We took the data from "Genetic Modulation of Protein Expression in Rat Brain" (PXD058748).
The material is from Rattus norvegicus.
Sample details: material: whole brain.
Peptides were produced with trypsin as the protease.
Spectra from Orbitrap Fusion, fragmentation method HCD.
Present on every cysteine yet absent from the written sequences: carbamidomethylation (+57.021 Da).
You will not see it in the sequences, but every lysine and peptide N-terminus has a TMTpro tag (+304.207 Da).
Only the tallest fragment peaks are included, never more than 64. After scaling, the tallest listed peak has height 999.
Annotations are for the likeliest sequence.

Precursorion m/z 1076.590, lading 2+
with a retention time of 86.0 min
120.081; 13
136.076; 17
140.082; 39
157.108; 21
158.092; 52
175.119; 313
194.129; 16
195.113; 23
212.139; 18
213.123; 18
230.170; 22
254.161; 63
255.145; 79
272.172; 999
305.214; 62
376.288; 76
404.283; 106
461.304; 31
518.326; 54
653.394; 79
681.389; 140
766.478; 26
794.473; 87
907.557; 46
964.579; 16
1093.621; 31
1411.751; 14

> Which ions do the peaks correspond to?
- y2, 272.172
- y1, 175.119
- b4, 681.389
- b1, 404.283
- b5, 794.473
- y2-NH3, 255.145
- a4, 653.394
- a1, 376.288
- y2-H2O, 254.161
- tag ion, 305.214
- b3, 518.326
- y1-NH3, 158.092
- b6, 907.557
- b8, 1093.621
- b2, 461.304
- a5, 766.478
- y1-H2O, 157.108
- imm. Y, 136.076
- b7, 964.579
- b11, 1411.751
- imm. F, 120.081

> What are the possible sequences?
{"VGGYILGEFGNLIAGDPR": 0.99}

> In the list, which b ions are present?
b1, b2, b3, b4, b5, b6, b7, b8 and b11.